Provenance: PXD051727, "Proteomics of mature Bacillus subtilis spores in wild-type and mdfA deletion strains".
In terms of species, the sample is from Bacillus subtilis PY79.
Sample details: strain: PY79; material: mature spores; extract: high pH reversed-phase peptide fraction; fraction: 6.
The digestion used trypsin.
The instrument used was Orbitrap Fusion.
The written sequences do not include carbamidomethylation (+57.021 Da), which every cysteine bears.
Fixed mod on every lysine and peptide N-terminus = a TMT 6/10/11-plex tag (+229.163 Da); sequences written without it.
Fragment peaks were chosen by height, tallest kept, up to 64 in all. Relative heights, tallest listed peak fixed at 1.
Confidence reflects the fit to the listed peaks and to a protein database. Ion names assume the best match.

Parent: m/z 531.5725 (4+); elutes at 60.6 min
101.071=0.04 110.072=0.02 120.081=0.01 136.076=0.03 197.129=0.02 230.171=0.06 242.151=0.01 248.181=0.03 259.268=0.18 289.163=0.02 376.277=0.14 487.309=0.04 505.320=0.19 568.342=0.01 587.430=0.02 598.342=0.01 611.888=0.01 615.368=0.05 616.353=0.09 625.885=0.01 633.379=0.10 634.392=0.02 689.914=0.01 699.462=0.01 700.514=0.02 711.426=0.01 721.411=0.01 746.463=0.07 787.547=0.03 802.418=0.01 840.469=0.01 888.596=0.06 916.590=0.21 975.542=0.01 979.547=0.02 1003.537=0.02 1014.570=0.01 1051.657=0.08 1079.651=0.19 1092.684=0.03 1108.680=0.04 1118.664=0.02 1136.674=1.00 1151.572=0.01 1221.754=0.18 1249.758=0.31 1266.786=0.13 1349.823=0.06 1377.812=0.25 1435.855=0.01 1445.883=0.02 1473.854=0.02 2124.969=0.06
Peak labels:
  1136.674 b6
  1249.758 b7
  1377.812 b8
  916.590 b4
  505.320 y2
  1079.651 b5
  376.277 y1
  633.379 y3
  616.353 y3-NH3
  1051.657 a5
  746.463 y4
  888.596 a4
  1349.823 a8
  230.171 cleaved tag
  615.368 y3-H2O
  1108.680 a6
  487.309 y2-H2O
  101.071 imm. Q
  136.076 imm. Y
  787.547 b3
  587.430 b1
  1118.664 b6-H2O
  700.514 b2
  242.151 LQ internal
Suggested sequence: KLSEYGLQLQEK (0.99)
Modified residues: only the fixed ones; Elemental formula: C88[13C]12H166N19[15N]3O27; Calculated monoisotopic mass: 2122.2606 Da; Backbone bonds with an ion: 11 of 11; Organism: Bacillus subtilis; Measured neutral mass: 2122.261 Da; Residues the ladder does not order: none